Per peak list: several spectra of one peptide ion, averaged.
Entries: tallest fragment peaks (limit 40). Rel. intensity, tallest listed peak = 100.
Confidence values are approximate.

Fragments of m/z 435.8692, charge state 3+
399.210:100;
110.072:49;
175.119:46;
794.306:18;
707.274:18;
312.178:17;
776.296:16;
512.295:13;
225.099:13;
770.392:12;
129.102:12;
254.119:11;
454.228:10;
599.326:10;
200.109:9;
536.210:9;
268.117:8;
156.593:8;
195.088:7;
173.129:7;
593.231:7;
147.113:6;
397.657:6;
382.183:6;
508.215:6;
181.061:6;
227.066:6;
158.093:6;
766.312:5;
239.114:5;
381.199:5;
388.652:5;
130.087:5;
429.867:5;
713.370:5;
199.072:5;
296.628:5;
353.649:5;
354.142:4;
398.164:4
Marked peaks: 110.072 [Imm-H], 156.593 [y2^2], 158.093 [y1-NH3], 175.119 [y1], 195.088 [internal HG], 199.072 [a2], 200.109 [y3^2], 225.099 [internal SH], 227.066 [b2], 239.114 [internal TH], 312.178 [y2], 354.142 [b7^2], 381.199 [y3-H2O], 382.183 [y3-NH3], 388.652 [b8-H2O^2], 397.657 [b8^2], 398.164 [b8^2 13C], 399.210 [y3], 429.867 [precursor-H2O^3], 454.228 [y8^2], 508.215 [a5], 512.295 [y4], 536.210 [b5], 593.231 [b6], 599.326 [y5], 707.274 [b7], 713.370 [y6], 766.312 [a8], 770.392 [y7], 776.296 [b8-H2O], 794.306 [b8]
Top hit: Q[Gln->pyro-Glu]DATHGNSLSHR
Conf.: 99%
Next best: none
PTMs: cyclisation to pyroglutamate on Q1; Calculated monoisotopic mass: 1304.5858 Da; Matched intensity: 87%; Backbone bonds with an ion: 9 of 11; Source protein: Large ribosomal subunit protein uL3 (rplC, P60438); Organism: Escherichia coli; Residues the ladder does not order: Q1-D2, A3-T4

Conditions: Sample species: Escherichia coli. Fragmentation was carried out by HCD.